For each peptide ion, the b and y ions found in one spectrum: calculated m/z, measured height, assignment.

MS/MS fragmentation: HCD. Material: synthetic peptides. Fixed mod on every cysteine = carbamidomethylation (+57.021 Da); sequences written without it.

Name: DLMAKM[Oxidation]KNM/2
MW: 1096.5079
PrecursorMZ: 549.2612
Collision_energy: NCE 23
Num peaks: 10
150.06 100 y1+
229.12 42 b2+
264.10 15 y2+
360.16 14 b3+
435.21 55 y7++
474.74 37 b8++
491.75 36 y8++
738.36 20 y6+
834.42 13 b7+
869.40 15 y7+

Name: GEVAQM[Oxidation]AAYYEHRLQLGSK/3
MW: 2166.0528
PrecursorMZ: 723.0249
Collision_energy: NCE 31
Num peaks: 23
147.11 13 y1+
187.07 100 b2+
234.14 5 y2+
286.14 71 b3+
291.17 15 y3+
357.18 20 b4+
401.25 3 y7++
404.25 14 y4+
469.78 12 y8++
534.30 7 y9++
615.83 16 y10++
645.39 3 y6+
697.36 32 y11++
732.88 40 y12++
768.40 68 y13++
841.92 74 y14++
905.95 32 y15++
938.55 21 y8+
941.47 74 y16++
991.00 12 y17++
1067.60 5 y9+
1230.66 18 y10+
1393.72 11 y11+

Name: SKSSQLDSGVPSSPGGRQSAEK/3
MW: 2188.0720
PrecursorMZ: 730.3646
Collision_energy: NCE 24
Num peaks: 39
147.11 7 y1+
216.13 33 b2+
276.16 2 y2+
303.17 6 b3+
390.20 4 b4+
445.71 1 b9++
465.24 17 y9++
495.25 3 b10++
508.76 5 y10++
518.26 6 b5+
543.77 1 b11++
587.29 1 b12++
600.80 84 y12++
630.81 1 b13++
631.34 10 b6+
650.34 3 y13++
678.85 10 y14++
722.36 33 y15++
736.35 1 b16++
746.37 16 b7+
779.88 40 y16++
814.41 2 b17++
832.43 3 y8+
833.40 2 b8+
836.42 28 y17++
878.43 2 b18++
890.42 8 b9+
900.45 10 y18++
929.48 15 y9+
943.96 22 y19++
957.47 2 b20++
987.48 100 y20++
989.49 40 b10+
1016.51 3 y10+
1021.99 13 b21++
1103.54 2 y11+
1173.57 2 b12+
1200.60 17 y12+
1260.61 4 b13+

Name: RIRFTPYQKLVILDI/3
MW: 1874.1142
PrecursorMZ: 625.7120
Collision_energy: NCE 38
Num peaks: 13
132.10 37 y1+
213.65 4 b3++
247.13 26 y2+
467.77 11 b7++
531.80 26 b8++
595.84 100 b9++
651.89 6 y11++
652.39 81 b10++
701.92 55 b11++
758.46 37 b12++
815.00 8 b13++
872.52 11 b14++
1062.58 7 b8+

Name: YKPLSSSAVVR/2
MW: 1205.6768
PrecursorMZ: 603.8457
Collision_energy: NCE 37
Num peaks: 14
175.12 8 y1+
274.19 1 y2+
292.17 7 b2+
373.26 1 y3+
389.22 1 b3+
444.29 2 y4+
458.27 7 y9++
522.31 2 y10++
531.32 4 y5+
618.36 8 y6+
705.39 46 y7+
818.47 18 y8+
915.53 100 y9+
1043.62 1 y10+

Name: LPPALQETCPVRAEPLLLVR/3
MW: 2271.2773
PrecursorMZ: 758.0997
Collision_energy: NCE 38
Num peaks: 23
175.12 79 y1+
211.14 60 b2+
274.19 7 y2+
308.20 5 b3+
355.75 1 y6++
379.23 9 b4+
387.27 9 y3+
500.36 6 y4+
533.84 4 y9++
613.44 2 y5+
631.90 18 y11++
710.49 48 y6+
711.92 14 y12++
762.44 48 y13++
781.90 5 b14++
826.96 52 y14++
839.53 6 y7+
890.99 74 y15++
910.57 12 y8+
947.53 71 y16++
983.05 59 y17++
1031.58 100 y18++
1562.80 1 b14+

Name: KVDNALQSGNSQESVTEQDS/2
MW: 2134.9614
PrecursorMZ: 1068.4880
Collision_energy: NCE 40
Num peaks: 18
106.05 80 y1+
221.08 69 y2+
228.17 19 b2+
343.20 48 b3+
349.14 79 y3+
457.24 28 b4+
478.18 8 y4+
514.26 11 b10++
528.28 60 b5+
557.78 24 b11++
641.36 100 b6+
686.33 14 b13++
769.42 82 b7+
856.45 30 b8+
913.47 20 b9+
1027.52 32 b10+
1114.55 15 b11+
1242.61 11 b12+